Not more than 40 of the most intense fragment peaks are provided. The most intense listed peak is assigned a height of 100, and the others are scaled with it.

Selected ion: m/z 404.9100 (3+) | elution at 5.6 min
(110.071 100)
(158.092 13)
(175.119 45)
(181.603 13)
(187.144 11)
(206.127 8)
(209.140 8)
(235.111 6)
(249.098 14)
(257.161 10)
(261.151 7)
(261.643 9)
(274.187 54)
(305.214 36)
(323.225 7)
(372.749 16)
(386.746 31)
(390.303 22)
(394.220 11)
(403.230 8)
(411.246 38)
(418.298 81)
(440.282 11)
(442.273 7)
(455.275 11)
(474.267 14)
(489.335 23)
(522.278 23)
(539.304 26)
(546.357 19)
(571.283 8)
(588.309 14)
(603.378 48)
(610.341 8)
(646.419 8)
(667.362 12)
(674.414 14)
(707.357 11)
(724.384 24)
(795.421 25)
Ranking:
1) (+304.21)-LAGGAQHVR	99%
Formula: C46[13C]7H90N16[15N]2O14; Mass error: +1.8 ppm; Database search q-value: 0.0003; Source protein: WW domain-containing transcription regulator protein 1 (Wwtr1, Q9EPK5); Taxon: Mus musculus; Precursor neutral mass: 1211.708 Da
Ion assignments: 175.119 (y1+), 274.187 (y2+), 411.246 (y3+), 206.127 (y3++), 539.304 (y4+), 610.341 (y5+), 667.362 (y6+), 724.384 (y7+), 795.421 (y8+), 418.298 (b1+), 489.335 (b2+), 546.357 (b3+), 603.378 (b4+), 674.414 (b5+), 158.092 (y1-NH3+), 257.161 (y2-NH3+), 394.220 (y3-NH3+), 522.278 (y4-NH3+), 261.643 (y4-NH3++), 707.357 (y7-NH3+), 390.303 (a1+), 646.419 (a5+), 110.071 (immonium H), 305.214 (cleaved tag)

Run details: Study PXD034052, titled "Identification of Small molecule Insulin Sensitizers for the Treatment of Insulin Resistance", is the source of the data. Organism: Mus musculus. Experimental condition: multiplex: pooled TMTpro-16plex channels of mixed experimental conditions. Enzyme used for proteolysis: trypsin. Fragmentation: HCD; instrument: Orbitrap Eclipse.